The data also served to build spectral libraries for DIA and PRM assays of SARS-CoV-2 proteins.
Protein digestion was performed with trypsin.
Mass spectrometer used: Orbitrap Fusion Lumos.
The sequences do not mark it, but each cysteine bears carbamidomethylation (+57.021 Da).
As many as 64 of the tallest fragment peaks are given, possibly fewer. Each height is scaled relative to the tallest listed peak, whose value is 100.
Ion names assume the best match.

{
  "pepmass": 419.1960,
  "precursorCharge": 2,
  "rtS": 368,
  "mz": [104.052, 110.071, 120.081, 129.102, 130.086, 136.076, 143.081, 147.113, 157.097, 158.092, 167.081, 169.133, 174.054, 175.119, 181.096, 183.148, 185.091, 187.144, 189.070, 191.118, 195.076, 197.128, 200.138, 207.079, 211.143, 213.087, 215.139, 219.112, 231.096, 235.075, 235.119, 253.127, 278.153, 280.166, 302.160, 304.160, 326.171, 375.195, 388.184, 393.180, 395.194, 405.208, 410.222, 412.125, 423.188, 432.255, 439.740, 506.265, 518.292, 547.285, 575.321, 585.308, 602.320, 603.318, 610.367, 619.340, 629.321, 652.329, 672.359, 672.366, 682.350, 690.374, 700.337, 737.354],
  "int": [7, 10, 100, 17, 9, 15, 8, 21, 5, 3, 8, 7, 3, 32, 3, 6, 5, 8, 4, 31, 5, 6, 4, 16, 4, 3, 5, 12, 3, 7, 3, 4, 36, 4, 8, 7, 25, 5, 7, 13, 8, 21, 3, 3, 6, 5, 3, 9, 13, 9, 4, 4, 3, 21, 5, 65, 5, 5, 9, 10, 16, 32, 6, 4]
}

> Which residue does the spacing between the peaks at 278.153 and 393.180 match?
It works out to 115.027, which fits aspartate (D) (residue mass 115.027).

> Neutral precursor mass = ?
Evaluating 2 × (m/z − 1.00728) gives 836.377 Da.

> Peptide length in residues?
It contains 7 residues.

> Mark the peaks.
{"147.113": "y1", "278.153": "y2", "393.180": "y3", "506.265": "y4", "603.318": "y5", "302.160": "y5^2", "235.075": "b2", "129.102": "y1-H2O", "130.086": "y1-NH3", "585.308": "y5-H2O", "207.079": "a2", "326.171": "internal PLD", "104.052": "Imm-M"}

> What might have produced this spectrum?
M[Oxidation]SPLDMK (prob. 0.99)

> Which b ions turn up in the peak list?
b2.